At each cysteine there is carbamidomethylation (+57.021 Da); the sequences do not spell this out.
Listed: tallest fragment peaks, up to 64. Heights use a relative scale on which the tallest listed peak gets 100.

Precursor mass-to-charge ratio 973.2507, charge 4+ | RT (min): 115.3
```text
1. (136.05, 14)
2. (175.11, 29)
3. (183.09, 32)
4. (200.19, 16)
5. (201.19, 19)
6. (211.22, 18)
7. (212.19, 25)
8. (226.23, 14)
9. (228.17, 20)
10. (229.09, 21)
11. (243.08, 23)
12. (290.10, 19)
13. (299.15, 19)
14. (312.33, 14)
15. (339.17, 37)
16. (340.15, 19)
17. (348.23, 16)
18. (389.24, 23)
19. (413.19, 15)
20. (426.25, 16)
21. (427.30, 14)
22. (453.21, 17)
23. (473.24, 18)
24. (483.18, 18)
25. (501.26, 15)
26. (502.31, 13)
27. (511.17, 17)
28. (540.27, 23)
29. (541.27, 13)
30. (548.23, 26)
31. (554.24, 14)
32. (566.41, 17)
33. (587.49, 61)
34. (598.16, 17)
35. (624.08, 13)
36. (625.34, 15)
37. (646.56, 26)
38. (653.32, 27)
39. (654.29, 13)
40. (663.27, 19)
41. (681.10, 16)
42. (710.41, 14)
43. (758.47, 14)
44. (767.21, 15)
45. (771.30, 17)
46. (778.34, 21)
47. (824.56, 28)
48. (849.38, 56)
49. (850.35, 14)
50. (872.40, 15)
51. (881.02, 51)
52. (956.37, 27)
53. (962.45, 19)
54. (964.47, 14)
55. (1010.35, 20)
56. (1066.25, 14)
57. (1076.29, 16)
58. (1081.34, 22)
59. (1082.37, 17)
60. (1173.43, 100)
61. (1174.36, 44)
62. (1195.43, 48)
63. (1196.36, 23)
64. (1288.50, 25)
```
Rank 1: LPLSEIGGGADANPIQNLSGADGIVEIDPNIADDFIIR
Probability: 98%
Modifications: none; Elemental formula: C170H273N45O59; Intensity explained: 56%; Observed mass: 3888.974 Da
Fragment annotation: 175.11 y1; 183.09 a2; 201.19 y3++; 211.22 b2; 540.27 b5; 548.23 y4; 587.49 y10++; 625.34 a6; 653.32 b6; 654.29 b6 13C; 663.27 y5; 710.41 b7; 767.21 b8; 778.34 y6; 824.56 b9 or b17++; 849.38 y7; 850.35 y7 13C; 881.02 b18++; 962.45 y8; 1010.35 b11; 1076.29 y9; 1081.34 b12; 1082.37 b12 13C; 1173.43 y10; 1174.36 y10 13C; 1195.43 b13; 1196.36 b13 13C; 1288.50 y11

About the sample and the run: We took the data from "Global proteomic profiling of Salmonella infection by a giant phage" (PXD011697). This one is from Salmonella phage SPN3US. The sample: material: cells; medium: M9CA medium with glucose. Proteins were subjected to digestion with trypsin. The peptides were measured on Orbitrap Fusion Lumos. Low-resolution MS/MS; allow 0.5 m/z on fragment masses.